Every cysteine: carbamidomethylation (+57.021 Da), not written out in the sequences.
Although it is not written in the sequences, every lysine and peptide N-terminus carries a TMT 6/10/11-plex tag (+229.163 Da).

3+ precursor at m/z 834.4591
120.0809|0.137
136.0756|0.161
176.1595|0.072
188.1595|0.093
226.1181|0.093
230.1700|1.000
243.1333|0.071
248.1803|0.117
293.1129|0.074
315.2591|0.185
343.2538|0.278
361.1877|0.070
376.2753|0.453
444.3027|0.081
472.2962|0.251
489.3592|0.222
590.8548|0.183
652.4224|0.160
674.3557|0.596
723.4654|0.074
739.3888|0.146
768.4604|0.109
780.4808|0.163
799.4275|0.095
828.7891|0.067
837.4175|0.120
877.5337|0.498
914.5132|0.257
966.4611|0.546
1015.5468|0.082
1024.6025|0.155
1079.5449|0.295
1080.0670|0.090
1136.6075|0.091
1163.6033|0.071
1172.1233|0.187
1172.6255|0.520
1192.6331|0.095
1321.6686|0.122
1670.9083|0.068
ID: LESDYEILERFPGAYLK [99%]
Formula: C111[13C]8H183N23[15N]2O33; Monoisotopic mass: 2500.3619 Da; Precursor error: -2.6 ppm; Bond coverage: 15 of 16; Species: Homo sapiens; Order not shown by the fragments: S3-D4
Labelled peaks:
- 230.1700: intact tag
- 674.3557: b4+
- 966.4611: b6+
- 877.5337: y6+
- 376.2753: y1+
- 1079.5449: b7+
- 343.2538: b1+
- 914.5132: y13++
- 472.2962: b2+
- 489.3592: y2+
- 315.2591: a1+
- 590.8548: y8++
- 780.4808: y5+
- 136.0756: immonium Y
- 652.4224: y3+
- 1024.6025: y7+
- 739.3888: b10++
- 120.0809: immonium F
- 1321.6686: b9+
- 837.4175: b5+
- 768.4604: y11++
- 1192.6331: b8+
- 226.1181: internal PGA
- 1080.0670: y16++
- 1015.5468: y15++
- 444.3027: a2+
- 723.4654: y4+
- 293.1129: internal YE
- 243.1333: internal EI
- 828.7891: precursor-NH3+++

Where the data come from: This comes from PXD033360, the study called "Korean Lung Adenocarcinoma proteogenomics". Species sampled: Homo sapiens. The sample: material: lung tissue; clinical group: never-smoker lung adenocarcinoma without EGFR or ALK alteration; extract: tryptic peptides, high-pH reversed-phase fraction, global proteome; fraction: 21. Proteins were proteolysed with trypsin. Instrument: Q Exactive; fragmentation: HCD.